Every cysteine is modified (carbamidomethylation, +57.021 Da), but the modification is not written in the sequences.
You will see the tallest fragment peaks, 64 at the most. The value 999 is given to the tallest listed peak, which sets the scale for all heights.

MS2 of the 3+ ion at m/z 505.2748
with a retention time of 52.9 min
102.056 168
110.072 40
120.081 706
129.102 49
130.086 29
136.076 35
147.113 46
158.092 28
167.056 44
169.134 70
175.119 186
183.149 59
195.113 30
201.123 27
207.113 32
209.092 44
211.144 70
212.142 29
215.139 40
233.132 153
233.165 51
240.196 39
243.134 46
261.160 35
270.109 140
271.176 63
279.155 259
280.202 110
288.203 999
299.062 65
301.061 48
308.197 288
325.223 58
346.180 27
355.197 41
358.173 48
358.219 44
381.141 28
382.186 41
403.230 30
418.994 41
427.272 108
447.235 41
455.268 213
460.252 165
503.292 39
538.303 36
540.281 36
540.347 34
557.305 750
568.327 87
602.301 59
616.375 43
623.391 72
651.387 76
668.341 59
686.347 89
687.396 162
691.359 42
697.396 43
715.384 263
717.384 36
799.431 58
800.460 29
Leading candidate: M(+15.99)LPPLFLEPGDLR, very strong, 99%
Monoisotopic mass: 1512.8010 Da
Precursor error: +1.0 ppm
Matched intensity: 74%
Protein's organism: Homo sapiens
Order taken from the database: M1-F6
Annotated peaks: E immonium = 102.056, F immonium = 120.081, y1-NH3 = 158.092, y1 = 175.119, internal LP-CO = 183.149, internal PP = 195.113, internal LP = 211.144, internal LE-CO = 215.139, a2 = 233.132, internal LF-CO = 233.165, internal LE = 243.134, internal LF = 261.160, internal PGD = 270.109, y2-NH3 = 271.176, y5++ = 279.155, y2 = 288.203, internal LPP = 308.197, y3 = 403.230, internal PPLF = 455.268, y4 = 460.252, y5-NH3 = 540.281, y5 = 557.305, b6-CH4SO = 651.387, y6-H2O = 668.341, y6 = 686.347, internal PPLFLE = 697.396, b6 = 715.384, y7 = 799.431

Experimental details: Sample origin: Homo sapiens. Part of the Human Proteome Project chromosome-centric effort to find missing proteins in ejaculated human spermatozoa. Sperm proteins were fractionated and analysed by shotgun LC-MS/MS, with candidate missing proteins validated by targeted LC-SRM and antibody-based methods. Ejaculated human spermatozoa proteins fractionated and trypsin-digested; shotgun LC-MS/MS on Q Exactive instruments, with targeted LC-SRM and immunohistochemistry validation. Conditions of this sample: material: ejaculated spermatozoa. Fragment ions were generated by HCD.